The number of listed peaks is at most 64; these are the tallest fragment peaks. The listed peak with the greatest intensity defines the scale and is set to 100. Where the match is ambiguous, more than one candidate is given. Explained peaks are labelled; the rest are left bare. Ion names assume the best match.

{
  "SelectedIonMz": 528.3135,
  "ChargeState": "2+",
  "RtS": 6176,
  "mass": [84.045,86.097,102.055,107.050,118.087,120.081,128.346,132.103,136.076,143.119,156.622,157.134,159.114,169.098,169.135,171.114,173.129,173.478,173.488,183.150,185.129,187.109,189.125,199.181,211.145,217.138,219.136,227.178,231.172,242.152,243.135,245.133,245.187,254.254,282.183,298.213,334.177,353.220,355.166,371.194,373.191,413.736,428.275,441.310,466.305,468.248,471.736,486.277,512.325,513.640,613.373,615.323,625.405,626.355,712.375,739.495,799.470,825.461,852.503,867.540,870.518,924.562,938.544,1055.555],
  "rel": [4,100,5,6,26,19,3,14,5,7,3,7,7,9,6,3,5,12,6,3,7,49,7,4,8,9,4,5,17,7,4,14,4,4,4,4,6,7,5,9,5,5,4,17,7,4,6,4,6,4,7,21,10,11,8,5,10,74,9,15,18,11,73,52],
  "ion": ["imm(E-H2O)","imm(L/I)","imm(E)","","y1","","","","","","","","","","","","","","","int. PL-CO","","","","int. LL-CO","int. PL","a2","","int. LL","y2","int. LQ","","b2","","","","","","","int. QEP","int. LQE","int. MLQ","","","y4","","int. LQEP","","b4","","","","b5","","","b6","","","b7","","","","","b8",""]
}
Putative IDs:
  LMLQEPLLV (near certain, 99%)
Formula: C49H86N10O13S; Theoretical neutral mass: 1054.6097 Da; Precursor error: +2.6 ppm; Backbone bonds with an ion: 6 of 8; Neutral mass: 1054.612 Da; Stretches of unproven order: L1-M2, L3-Q4
Apparently also in the isolation window: RLLEILEGL [z=2] - y1 132.10, y2 189.13, b4 512.33, b5 625.41, b7 867.54, b8 924.56

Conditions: The material is from Homo sapiens. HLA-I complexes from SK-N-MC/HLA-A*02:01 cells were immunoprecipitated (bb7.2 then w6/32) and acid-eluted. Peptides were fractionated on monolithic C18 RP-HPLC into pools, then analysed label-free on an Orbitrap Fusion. Conditions of this sample: run type: fraction series; strain: SK-N-MC expressing HLA-A*02:01; material: cells; health: Ewing sarcoma; treatment: untreated; extract: HLA class I peptides (bb7.2 immunoprecipitation); fraction: 6. Digestion: none; peptides measured without protease treatment. MS used: Orbitrap Fusion.